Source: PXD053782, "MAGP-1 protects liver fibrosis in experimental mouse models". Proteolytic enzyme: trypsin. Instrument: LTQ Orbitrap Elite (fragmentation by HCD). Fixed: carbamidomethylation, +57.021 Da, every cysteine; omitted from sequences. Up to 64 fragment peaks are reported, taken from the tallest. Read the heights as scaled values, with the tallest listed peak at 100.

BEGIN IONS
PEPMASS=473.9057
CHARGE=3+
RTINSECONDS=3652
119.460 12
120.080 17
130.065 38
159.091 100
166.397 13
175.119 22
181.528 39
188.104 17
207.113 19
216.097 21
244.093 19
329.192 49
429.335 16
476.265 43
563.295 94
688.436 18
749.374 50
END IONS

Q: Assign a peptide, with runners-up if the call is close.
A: NTVDQIWSFGPR
Reliability: 99%

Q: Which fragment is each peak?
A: 159.091 [W immonium]; 563.295 [y5]; 749.374 [y6]; 329.192 [y3]; 476.265 [y4]; 175.119 [y1]; 216.097 [b2]; 244.093 [int(DQ)]; 120.080 [F immonium]; 188.104 [a2]